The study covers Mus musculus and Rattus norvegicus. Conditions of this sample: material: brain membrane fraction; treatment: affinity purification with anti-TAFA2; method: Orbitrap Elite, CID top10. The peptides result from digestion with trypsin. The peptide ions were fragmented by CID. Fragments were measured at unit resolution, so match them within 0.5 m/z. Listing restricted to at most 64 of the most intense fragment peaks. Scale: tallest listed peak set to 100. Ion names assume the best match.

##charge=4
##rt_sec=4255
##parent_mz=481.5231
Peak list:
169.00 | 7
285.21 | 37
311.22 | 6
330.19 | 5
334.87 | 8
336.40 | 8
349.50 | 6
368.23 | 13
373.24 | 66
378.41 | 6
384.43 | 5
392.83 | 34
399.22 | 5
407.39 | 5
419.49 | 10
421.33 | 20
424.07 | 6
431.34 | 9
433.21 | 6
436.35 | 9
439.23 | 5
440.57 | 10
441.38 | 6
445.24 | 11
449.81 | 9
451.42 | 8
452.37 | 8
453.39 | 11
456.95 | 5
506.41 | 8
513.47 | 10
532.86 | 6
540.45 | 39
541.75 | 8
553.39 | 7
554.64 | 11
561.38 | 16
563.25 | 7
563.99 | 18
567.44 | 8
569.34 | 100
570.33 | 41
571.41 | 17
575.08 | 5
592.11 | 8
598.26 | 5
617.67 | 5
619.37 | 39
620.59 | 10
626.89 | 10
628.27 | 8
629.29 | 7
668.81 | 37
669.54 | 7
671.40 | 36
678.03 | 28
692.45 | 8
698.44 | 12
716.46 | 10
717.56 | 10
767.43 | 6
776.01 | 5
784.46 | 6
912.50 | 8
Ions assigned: 373.24 is y3+ +PTR, 569.34 is y5+ +PV, 285.21 is y5++, 334.87 is y6++ +V, 399.22 is y7++ +E, 449.81 is y8++ +T, 506.41 is y9++ +L, 626.89 is y12++ +LGA, 692.45 is y13++ +M, 540.45 is b5+, 671.40 is b6+ +M, 784.46 is b7+ +L, 392.83 is b7++, 421.33 is b8++ +G, 912.50 is b9+ +A, 456.95 is b9++, 513.47 is b10++ +L, 563.99 is b11++ +T, 678.03 is b13++ +EV, 776.01 is b15++ +PV, 532.86 is y10-H2O++, 561.38 is y11-H2O++, 619.37 is b12-H2O++, 668.81 is b13-H2O++, 717.56 is b14-H2O++
Interpretation: LQQAVMLGALTEVPVPTR
Reliability: firm
Modified residues: none | Calculated monoisotopic mass: 1922.0659 Da | Cleavages seen: 10 of 17 | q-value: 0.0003